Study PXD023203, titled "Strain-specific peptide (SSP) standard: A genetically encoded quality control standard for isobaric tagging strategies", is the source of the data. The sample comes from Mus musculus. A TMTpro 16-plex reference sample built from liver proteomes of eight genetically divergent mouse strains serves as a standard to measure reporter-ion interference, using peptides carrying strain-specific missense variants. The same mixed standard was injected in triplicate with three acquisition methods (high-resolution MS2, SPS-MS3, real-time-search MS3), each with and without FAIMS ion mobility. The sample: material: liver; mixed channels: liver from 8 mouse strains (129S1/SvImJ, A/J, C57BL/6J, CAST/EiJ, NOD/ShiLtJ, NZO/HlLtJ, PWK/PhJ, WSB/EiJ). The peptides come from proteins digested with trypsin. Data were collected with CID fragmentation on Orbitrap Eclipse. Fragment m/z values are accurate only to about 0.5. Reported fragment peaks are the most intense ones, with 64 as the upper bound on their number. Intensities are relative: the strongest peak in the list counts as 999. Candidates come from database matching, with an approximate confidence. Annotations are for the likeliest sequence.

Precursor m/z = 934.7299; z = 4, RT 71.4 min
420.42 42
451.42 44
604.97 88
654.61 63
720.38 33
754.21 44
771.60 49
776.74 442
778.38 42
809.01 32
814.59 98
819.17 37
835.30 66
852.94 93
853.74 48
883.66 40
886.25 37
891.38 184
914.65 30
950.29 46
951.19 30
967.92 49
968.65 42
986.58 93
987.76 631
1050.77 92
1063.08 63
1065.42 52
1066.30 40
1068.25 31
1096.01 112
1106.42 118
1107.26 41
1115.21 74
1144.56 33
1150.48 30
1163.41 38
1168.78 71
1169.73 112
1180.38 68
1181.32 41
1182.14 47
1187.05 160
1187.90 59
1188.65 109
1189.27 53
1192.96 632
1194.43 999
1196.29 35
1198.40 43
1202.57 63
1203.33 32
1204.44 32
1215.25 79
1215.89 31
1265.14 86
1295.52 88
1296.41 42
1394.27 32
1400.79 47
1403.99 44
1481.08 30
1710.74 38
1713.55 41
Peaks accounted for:
451.42 y1
776.74 y4
604.97 y5++
654.61 y6++
819.17 y9++
883.66 y10++
814.59 y13+++
852.94 y14+++
891.38 y15+++
720.38 b3
835.30 b4
950.29 b5
1065.42 b6
1180.38 b7
1295.52 b8
1050.77 b12++
1115.21 b13++
1150.48 b14++
1215.25 b15++
987.76 b17+++
1096.01 b20+++
1163.41 b7-NH3
951.19 b5 isotope
1066.30 b6 isotope
1181.32 b7 isotope
1296.41 b8 isotope
Matches:
1) (tmtpro)-DNWDDDDDENK(tmtpro)EEAEVK(tmtpro)PEVK(tmtpro) [99%]
Modifications: a TMTpro tag on the N-terminus, a TMTpro tag on K11, a TMTpro tag on K17 and a TMTpro tag on K21 | Formula: C136[13C]28H255N31[15N]8O58 | Calculated monoisotopic mass: 3734.8905 Da | Intensity explained: 42% | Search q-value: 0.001 | Neutral mass: 3734.890 Da | Stretches of unproven order: D1-W3, E9-K11, P18-V20